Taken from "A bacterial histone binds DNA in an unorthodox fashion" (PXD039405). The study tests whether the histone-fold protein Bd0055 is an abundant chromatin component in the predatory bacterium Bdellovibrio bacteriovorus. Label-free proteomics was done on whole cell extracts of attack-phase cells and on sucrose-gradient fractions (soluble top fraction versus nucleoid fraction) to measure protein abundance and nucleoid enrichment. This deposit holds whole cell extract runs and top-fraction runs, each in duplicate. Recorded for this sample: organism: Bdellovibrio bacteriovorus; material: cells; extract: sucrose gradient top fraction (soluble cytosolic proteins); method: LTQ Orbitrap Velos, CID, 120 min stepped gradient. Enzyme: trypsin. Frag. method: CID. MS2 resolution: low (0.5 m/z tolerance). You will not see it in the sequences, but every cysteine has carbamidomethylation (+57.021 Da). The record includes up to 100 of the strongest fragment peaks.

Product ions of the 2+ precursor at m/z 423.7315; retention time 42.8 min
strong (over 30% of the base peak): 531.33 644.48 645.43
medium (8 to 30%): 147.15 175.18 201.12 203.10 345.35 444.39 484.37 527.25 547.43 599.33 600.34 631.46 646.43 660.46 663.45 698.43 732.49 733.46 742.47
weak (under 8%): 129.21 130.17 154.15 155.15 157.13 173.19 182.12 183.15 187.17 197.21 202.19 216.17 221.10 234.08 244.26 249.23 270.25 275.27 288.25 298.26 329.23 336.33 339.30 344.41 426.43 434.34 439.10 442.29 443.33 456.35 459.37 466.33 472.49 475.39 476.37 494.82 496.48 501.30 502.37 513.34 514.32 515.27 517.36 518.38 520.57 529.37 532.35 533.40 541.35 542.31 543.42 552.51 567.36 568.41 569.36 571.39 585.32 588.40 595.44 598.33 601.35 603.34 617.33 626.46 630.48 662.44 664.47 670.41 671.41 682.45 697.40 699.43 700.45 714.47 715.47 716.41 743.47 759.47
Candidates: {"SDISVTPK": "99%"}
Modifications: none | Monoisotopic mass: 845.4494 Da | Precursor mass error: -1.2 ppm | Matched intensity: 42% | Cleavages seen: 7 of 7 | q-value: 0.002 | Order not fixed by the main ion series: none
Marked peaks:
mz,ion
147.15,y1
175.18,a2
203.10,b2
244.26,y2
288.25,a3
298.26,b3-H2O
345.35,y3
444.39,y4
484.37,b5-H2O
502.37,b5
513.34,y5-H2O
531.33,y5
532.35,y5 iso1
585.32,b6-H2O
603.34,b6
626.46,y6-H2O
644.48,y6
682.45,b7-H2O
742.47,y7-NH3
743.47,y7-NH3 iso1
759.47,y7